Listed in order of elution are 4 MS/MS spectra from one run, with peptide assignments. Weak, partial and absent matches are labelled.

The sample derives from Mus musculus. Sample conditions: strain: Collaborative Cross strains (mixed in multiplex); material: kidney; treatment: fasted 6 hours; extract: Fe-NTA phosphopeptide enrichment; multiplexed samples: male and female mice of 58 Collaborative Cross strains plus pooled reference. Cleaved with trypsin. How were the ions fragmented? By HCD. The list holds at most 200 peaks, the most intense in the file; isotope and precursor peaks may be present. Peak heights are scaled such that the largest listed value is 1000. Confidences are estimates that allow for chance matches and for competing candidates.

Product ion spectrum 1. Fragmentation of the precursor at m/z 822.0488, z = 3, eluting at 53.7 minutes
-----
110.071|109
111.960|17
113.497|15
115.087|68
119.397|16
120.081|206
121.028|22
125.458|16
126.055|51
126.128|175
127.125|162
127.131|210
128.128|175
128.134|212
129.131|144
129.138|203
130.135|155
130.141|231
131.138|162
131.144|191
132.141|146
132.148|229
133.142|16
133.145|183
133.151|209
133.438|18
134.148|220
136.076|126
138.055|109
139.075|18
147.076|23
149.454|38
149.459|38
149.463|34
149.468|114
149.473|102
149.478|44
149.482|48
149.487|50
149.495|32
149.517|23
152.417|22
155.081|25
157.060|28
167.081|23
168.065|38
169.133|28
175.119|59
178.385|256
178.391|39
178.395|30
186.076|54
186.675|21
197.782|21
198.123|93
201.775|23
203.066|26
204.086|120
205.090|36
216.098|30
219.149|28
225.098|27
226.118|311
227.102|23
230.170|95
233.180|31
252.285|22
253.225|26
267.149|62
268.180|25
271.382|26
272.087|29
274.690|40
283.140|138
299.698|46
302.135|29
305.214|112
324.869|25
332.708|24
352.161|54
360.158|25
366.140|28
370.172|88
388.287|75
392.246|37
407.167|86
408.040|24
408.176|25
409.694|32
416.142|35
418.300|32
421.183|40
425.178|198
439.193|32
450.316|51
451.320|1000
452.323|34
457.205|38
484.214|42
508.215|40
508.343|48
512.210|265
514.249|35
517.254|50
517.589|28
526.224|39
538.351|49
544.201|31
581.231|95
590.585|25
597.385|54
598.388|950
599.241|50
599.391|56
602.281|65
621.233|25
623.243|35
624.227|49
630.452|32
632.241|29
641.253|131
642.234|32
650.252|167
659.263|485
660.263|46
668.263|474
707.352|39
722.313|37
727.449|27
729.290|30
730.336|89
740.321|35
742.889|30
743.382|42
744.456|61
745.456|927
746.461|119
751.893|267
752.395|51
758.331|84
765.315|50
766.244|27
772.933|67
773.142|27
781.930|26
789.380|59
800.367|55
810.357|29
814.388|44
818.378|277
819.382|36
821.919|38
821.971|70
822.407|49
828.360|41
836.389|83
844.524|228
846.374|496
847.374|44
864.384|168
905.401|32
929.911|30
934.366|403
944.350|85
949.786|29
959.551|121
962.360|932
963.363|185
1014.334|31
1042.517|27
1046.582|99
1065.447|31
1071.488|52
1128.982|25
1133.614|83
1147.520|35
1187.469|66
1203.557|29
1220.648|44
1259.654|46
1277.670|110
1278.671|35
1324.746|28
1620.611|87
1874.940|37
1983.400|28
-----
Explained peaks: 451.320 = y1+ | 598.388 = y2+ | 962.360 = b9+ | 745.456 = y3+ | 668.263 = b7-H3PO4+ | 934.366 = a9+ | 226.118 = internal PQ | 751.893 = y11++ | 512.210 = b5+ | 130.141 = tag reporter | 132.148 = tag reporter | 844.524 = y4+ | 134.148 = tag reporter | 128.134 = tag reporter | 127.131 = tag reporter | 133.151 = tag reporter | 120.081 = imm F | 129.138 = tag reporter | 425.178 = b4+ | 131.144 = tag reporter | 963.363 = b9+ iso1 | 133.145 = tag reporter | 126.128 = tag reporter | 128.128 = tag reporter | 864.384 = b9-H3PO4+ | 131.138 = tag reporter | 127.125 = tag reporter | 130.135 = tag reporter | 132.141 = tag reporter | 129.131 = tag reporter | 283.140 = internal PQG | 959.551 = y5+ | 204.086 = b4-H2O++ | 746.461 = y3+ iso1 | 305.214 = tag ion | 1277.670 = y9+ | 110.071 = imm H | 1046.582 = y6+ | 581.231 = b6-H2O+ | 198.123 = internal PQ-CO | 370.172 = internal PQGS | 1620.611 = b16+ | 407.167 = b4-H2O+ | 944.350 = b9-H2O+ | 1133.614 = y7+ | 1187.469 = b11+ | 599.391 = y2+ iso1 | 752.395 = y11++ iso1 | 599.241 = b6+ | 765.315 = b8-H3PO4+ | 299.698 = y2++ | 1259.654 = y9-H2O+ | 1220.648 = y8+ | 743.382 = y11-NH3++ | 484.214 = a5+ | 457.205 = internal PQGSS | 1278.671 = y9+ iso1 | 452.323 = y1+ iso1 | 742.889 = y11-H2O++ | 302.135 = internal SDV | 766.244 = b7+ | 225.098 = internal SH | 727.449 = y3-H2O+ | 203.066 = internal SD | 408.176 = b4-H2O+ iso1 | 133.142 = tag reporter
Call: (ac)-ASSHSSS(ph)PVPQGSSSDVFFK(tmtpro) 0.95

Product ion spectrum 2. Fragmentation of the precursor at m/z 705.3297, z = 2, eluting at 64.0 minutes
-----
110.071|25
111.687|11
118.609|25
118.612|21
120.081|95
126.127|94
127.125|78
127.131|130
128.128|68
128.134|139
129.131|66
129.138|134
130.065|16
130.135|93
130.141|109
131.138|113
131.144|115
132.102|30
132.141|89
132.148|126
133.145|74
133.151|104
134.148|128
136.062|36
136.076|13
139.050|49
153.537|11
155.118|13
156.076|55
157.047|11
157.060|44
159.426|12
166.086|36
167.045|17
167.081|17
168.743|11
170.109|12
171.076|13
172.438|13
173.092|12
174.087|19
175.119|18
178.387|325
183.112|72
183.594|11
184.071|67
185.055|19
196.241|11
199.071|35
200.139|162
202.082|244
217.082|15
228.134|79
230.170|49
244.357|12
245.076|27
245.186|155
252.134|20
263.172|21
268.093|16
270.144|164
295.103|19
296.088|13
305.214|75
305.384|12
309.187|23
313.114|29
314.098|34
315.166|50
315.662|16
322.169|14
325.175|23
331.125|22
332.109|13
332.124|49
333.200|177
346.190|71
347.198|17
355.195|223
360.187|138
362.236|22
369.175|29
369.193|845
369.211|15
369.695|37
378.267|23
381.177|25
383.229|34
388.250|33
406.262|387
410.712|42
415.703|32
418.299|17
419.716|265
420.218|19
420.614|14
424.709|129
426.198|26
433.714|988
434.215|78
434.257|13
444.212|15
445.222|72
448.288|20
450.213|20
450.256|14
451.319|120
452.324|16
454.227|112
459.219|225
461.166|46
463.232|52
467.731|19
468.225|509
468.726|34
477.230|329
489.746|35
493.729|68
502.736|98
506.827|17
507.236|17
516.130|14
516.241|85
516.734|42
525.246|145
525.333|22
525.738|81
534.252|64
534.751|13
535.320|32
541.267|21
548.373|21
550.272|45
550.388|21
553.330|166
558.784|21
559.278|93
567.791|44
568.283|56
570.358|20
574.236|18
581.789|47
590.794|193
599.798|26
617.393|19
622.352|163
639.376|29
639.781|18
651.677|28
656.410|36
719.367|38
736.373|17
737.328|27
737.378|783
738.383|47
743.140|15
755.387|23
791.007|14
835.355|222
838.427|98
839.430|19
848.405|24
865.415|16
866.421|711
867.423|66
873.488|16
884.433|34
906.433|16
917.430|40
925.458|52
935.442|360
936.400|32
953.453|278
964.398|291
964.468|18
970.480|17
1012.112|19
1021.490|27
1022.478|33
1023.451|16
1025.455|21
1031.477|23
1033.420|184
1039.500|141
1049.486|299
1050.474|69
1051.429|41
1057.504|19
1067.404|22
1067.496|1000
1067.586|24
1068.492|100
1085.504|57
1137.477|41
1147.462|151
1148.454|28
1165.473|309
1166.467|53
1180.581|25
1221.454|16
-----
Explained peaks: 1067.496 = b7-H3PO4+ | 737.378 = b4-H3PO4+ | 866.421 = b5-H3PO4+ | 406.262 = b1+ | 1165.473 = b7+ | 964.398 = b5+ | 953.453 = b6-H3PO4+ | 835.355 = b4+ | 1033.420 = b6-H2O+ | 553.330 = b2+ | 622.352 = b3-H3PO4+ | 245.186 = y2+ | 1147.462 = b7-H2O+ | 128.134 = tag reporter | 129.138 = tag reporter | 127.131 = tag reporter | 134.148 = tag reporter | 132.148 = tag reporter | 131.144 = tag reporter | 131.138 = tag reporter | 130.141 = tag reporter | 133.151 = tag reporter | 1068.492 = b7-H3PO4+ iso1 | 120.081 = imm F | 126.127 = tag reporter | 130.135 = tag reporter | 132.141 = tag reporter | 127.125 = tag reporter | 305.214 = tag ion | 133.145 = tag reporter | 128.128 = tag reporter | 867.423 = b5-H3PO4+ iso1 | 129.131 = tag reporter | 1166.467 = b7+ iso1 | 315.166 = internal SNI | 738.383 = b4-H3PO4+ iso1 | 1137.477 = a7+ | 1051.429 = b6+ | 314.098 = internal DES-H2O | 535.320 = b2-H2O+ | 936.400 = a5+ | 313.114 = internal ESN-H2O | 1148.454 = b7-H2O+ iso1 | 1180.581 = b8-H3PO4+ | 378.267 = a1+ | 331.125 = internal ESN | 525.333 = a2+ | 444.212 = internal ESNI | 332.109 = internal DES
Call: (tmtpro)-TFS(ph)DESNIL 0.99

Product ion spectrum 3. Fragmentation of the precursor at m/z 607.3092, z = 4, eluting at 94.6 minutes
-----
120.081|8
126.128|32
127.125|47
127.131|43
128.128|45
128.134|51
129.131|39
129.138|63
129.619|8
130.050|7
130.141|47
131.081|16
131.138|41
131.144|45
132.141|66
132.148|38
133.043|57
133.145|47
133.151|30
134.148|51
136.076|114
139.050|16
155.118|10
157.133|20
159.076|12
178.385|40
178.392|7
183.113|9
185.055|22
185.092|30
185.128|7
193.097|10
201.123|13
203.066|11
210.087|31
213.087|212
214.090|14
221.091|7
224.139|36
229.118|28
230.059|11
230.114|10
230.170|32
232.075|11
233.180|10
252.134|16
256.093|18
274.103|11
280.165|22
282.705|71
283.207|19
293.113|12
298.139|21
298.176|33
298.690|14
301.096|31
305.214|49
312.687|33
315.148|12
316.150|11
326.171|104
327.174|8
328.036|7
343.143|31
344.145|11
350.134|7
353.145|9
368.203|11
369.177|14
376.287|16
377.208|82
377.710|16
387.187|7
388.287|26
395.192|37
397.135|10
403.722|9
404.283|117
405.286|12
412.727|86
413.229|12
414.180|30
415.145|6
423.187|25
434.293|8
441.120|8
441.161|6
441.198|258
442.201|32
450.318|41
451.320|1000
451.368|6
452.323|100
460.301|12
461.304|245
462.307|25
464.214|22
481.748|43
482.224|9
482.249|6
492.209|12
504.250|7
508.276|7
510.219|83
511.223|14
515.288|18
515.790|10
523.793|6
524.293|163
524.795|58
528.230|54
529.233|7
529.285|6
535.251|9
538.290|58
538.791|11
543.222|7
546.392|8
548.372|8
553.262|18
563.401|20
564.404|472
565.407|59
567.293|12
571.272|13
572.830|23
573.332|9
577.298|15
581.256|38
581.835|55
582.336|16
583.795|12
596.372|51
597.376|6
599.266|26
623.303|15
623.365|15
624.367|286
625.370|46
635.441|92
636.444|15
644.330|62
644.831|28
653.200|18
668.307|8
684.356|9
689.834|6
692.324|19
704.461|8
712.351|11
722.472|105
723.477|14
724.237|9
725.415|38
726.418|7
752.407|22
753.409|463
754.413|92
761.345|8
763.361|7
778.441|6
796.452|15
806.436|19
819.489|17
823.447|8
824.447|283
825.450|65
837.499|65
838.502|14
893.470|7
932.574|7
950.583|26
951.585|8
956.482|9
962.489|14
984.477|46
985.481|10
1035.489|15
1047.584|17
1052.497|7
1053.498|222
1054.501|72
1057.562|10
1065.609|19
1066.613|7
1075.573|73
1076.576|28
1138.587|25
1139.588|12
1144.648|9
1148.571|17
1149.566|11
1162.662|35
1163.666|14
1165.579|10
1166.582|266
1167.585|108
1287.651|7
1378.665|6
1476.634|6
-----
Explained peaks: 451.320 = y1+ | 564.404 = y2+ | 753.409 = b4+ | 624.367 = b3+ | 824.447 = b5+ | 1166.582 = b8-H3PO4+ | 441.198 = internal PDLD | 461.304 = b2+ | 1053.498 = b7-H3PO4+ | 213.087 = internal PD | 404.283 = b1+ | 136.076 = imm Y | 1167.585 = b8-H3PO4+ iso1 | 722.472 = y4+ | 326.171 = internal LPD | 452.323 = y1+ iso1 | 754.413 = b4+ iso1 | 635.441 = y3+ | 1054.501 = b7-H3PO4+ iso1 | 282.705 = y2++ | 132.141 = tag reporter | 825.450 = b5+ iso1 | 837.499 = y5+ | 129.138 = tag reporter | 565.407 = y2+ iso1 | 133.043 = imm C(cam) | 581.835 = y8++ | 528.230 = internal PDLDS | 134.148 = tag reporter | 596.372 = a3+ | 128.134 = tag reporter | 305.214 = tag ion | 133.145 = tag reporter | 127.125 = tag reporter | 130.141 = tag reporter | 984.477 = b6+ | 625.370 = b3+ iso1 | 128.128 = tag reporter | 131.144 = tag reporter | 127.131 = tag reporter | 131.138 = tag reporter | 129.131 = tag reporter | 132.148 = tag reporter | 725.415 = a4+ | 1162.662 = y8+ | 442.201 = internal PDLD iso1 | 126.128 = tag reporter | 133.151 = tag reporter | 185.092 = internal PD-CO | 229.118 = internal DL | 950.583 = y6+ | 599.266 = internal PDLDSA | 462.307 = b2+ iso1 | 572.830 = y8-H2O++ | 185.055 = internal DS-H2O | 298.139 = internal LDS-H2O | 157.133 = internal AL-CO | 283.207 = y2++ iso1 | 1065.609 = y7+ | 806.436 = b5-H2O+ | 256.093 = internal DSA-H2O | 819.489 = y5-H2O+ | 131.081 = internal SA-CO | 376.287 = a1+ | 582.336 = y8++ iso1 | 636.444 = y3+ iso1 | 796.452 = a5+ | 838.502 = y5+ iso1 | 1163.666 = y8+ iso1 | 723.477 = y4+ iso1 | 214.090 = internal PD iso1 | 201.123 = internal DL-CO | 293.113 = internal YE | 159.076 = internal SA | 405.286 = b1+ iso1 | 344.145 = internal DLD | 274.103 = internal DSA | 232.075 = internal AC(cam) | 203.066 = internal DS | 316.150 = internal LDS | 985.481 = b6+ iso1 | 193.097 = internal GY-CO | 1144.648 = y8-H2O+ | 956.482 = a6+ | 573.332 = y8-H2O++ iso1 | 546.392 = y2-H2O+ | 434.293 = y1-NH3+ | 441.120 = internal C(cam)S(ph)L | 951.585 = y6+ iso1 | 327.174 = internal LPD iso1 | 704.461 = y4-H2O+ | 529.233 = internal PDLDS iso1 | 387.187 = internal LDSA | 726.418 = a4+ iso1 | 221.091 = internal GY | 1066.613 = y7+ iso1 | 185.128 = internal AL | 328.036 = internal C(cam)S(ph) | 350.134 = internal GYE | 932.574 = y6-H2O+ | 1476.634 = b10+ | 597.376 = a3+ iso1 | 1378.665 = b10-H3PO4+
Call: (tmtpro)-VGYEAC(cam)S(ph)LPDLDSALK(tmtpro) 0.99

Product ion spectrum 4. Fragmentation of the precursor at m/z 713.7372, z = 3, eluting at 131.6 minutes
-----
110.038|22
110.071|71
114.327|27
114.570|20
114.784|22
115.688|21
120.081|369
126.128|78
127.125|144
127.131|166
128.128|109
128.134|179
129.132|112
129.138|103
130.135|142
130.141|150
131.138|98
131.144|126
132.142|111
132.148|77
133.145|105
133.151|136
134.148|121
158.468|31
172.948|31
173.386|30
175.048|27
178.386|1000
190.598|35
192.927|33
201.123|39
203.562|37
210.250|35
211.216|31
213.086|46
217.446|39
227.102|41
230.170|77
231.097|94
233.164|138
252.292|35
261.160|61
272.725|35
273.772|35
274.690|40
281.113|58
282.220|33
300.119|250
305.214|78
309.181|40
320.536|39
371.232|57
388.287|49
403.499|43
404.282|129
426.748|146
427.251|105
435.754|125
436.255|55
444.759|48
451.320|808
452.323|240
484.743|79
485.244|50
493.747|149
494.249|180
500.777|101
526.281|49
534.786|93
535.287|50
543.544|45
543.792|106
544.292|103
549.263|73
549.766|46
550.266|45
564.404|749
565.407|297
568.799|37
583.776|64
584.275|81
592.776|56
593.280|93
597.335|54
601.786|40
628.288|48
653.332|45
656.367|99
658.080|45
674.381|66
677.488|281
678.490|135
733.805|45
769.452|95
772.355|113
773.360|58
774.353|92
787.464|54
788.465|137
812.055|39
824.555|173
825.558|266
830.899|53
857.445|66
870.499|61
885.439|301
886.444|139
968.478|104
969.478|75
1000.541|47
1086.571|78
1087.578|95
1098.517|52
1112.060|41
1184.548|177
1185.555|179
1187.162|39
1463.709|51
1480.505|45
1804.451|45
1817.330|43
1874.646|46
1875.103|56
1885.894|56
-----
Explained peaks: 451.320 = y1+ | 564.404 = y2+ | 120.081 = imm F | 885.439 = b6+ | 565.407 = y2+ iso1 | 677.488 = y3+ | 452.323 = y1+ iso1 | 128.134 = tag reporter | 1185.555 = b9-H2O+ iso1 | 1184.548 = b9-H2O+ | 824.555 = y4+ | 127.131 = tag reporter | 130.141 = tag reporter | 127.125 = tag reporter | 130.135 = tag reporter | 886.444 = b6+ iso1 | 133.151 = tag reporter | 678.490 = y3+ iso1 | 404.282 = b1+ | 131.144 = tag reporter | 134.148 = tag reporter | 772.355 = b5+ | 129.132 = tag reporter | 132.142 = tag reporter | 128.128 = tag reporter | 133.145 = tag reporter | 968.478 = b7-H2O+ | 129.138 = tag reporter | 131.138 = tag reporter | 305.214 = tag ion | 126.128 = tag reporter | 132.148 = tag reporter | 969.478 = b7-H2O+ iso1 | 857.445 = a6+ | 674.381 = b5-H3PO4+ | 773.360 = b5+ iso1 | 787.464 = b6-H3PO4+
Call: (tmtpro)-VSS(ph)GGLTESLFILK(tmtpro) 0.60 / (tmtpro)-VS(ph)SGGLTESLFILK(tmtpro) 0.40
Positional isomers that this scan does not fully resolve.